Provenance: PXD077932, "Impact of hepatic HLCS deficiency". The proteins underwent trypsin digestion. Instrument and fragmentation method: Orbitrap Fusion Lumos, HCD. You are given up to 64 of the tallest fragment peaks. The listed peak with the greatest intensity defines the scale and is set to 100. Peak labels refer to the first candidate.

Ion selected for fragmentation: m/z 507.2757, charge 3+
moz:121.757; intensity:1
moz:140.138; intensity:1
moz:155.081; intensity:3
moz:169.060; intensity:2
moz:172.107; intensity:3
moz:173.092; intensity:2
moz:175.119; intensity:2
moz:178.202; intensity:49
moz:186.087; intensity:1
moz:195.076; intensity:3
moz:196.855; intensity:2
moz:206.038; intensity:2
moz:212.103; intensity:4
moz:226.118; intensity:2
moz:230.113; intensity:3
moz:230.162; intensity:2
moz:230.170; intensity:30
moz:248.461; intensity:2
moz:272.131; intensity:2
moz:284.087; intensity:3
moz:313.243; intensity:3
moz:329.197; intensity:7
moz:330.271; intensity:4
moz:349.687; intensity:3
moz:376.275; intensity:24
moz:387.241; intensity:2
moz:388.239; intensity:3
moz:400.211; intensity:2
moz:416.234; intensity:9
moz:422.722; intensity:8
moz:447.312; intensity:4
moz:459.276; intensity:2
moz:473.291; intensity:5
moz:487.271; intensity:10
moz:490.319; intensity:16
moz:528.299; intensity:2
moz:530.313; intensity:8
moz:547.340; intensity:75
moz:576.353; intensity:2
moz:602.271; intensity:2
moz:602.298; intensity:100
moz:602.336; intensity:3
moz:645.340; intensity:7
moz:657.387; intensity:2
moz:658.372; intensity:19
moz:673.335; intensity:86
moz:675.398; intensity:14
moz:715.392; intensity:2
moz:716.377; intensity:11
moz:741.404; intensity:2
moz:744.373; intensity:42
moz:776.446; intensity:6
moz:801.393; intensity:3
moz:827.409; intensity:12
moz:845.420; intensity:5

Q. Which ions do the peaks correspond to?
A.
- int AT-H2O, 155.081
- int AT, 173.092
- int QG, 186.087
- int TQ-H2O, 212.103
- int TQ, 230.113
- cleaved tag, 230.170
- y1, 376.275
- a2, 388.239
- b2, 416.234
- a3, 459.276
- y2-NH3, 473.291
- b3, 487.271
- y2, 490.319
- y3-NH3, 530.313
- y3, 547.340
- b4, 602.298
- a5, 645.340
- y4-H2O, 657.387
- y4-NH3, 658.372
- b5, 673.335
- y4, 675.398
- a6, 716.377
- b6, 744.373
- y5, 776.446
- b7-H2O, 827.409
- b7, 845.420

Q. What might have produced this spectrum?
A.
* (tmt)-GEADAATQGNK(tmt) (confident)

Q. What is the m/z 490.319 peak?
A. m/z 490.319 = y2; the last 2 residues (NK), charge 1+.

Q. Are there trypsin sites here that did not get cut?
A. The peptide contains none.

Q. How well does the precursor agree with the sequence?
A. A theoretical m/z of 507.2754 puts the error at +0.6 ppm.